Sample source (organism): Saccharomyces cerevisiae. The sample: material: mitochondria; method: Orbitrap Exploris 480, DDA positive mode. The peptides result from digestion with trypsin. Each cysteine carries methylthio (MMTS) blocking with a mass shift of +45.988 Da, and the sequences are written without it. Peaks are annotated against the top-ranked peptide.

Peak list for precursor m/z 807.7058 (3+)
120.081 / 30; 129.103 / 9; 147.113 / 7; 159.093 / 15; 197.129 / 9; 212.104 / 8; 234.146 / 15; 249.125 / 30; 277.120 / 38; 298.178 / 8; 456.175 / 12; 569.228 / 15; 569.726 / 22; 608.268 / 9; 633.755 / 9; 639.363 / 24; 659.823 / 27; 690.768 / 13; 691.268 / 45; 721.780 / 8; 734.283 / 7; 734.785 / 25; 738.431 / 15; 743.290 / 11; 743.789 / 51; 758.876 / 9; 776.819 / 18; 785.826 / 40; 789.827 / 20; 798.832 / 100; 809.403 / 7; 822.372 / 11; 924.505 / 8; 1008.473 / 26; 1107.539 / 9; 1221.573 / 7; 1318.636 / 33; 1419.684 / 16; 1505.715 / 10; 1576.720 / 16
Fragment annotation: 147.11 y1 | 639.36 y6 | 738.43 y7 | 924.51 y8 | 1505.72 y13 | 277.12 b2 | 129.10 y1-H2O | 249.13 a2 | 456.18 internal PDEN | 120.08 imm F | 159.09 imm W
Best candidate: FEAPDENISYDDTWVGQHGLK
Probability correct: 90%
Molecular formula: C108H153N27O37
Precursor mass error: +1.4 ppm
Share of listed intensity explained: 25%
Backbone bonds with an ion: 6 of 20
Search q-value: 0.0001
Neutral mass: 2420.096 Da